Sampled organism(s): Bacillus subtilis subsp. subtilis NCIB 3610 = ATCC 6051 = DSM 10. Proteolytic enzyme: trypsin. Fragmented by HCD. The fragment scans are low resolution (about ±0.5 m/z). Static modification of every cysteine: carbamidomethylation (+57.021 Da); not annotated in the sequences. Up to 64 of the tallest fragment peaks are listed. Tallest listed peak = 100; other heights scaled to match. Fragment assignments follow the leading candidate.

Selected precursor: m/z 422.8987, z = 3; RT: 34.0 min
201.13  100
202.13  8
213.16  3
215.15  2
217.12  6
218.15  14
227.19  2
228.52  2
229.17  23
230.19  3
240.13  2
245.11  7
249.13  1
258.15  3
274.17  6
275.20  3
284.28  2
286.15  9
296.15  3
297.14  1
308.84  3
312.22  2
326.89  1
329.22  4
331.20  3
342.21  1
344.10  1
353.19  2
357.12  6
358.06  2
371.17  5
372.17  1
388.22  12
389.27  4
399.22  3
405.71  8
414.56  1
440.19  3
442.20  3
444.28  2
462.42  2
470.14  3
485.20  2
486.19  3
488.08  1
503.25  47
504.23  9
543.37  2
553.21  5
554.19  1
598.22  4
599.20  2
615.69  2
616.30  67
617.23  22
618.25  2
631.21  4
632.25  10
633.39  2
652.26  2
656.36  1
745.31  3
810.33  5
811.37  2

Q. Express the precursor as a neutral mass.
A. It comes to 1265.674 Da, via (m/z − 1.00728) × 3.

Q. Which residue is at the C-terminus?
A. Arginine (R).

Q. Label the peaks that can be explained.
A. y2 = 312.22 | y3 = 440.19 | y4 = 553.21 | y5 = 652.26 | y5+++ = 218.15 | y7 = 810.33 | y7++ = 405.71 | y8++ = 462.42 | b2 = 245.11 | b4++ = 229.17 | y9-NH3++ or y9-H2O++ = 503.25 | y4 M+1 = 554.19 | y7 M+1 = 811.37

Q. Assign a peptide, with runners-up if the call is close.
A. DEVIGTVLQHR
ID confidence: 0.99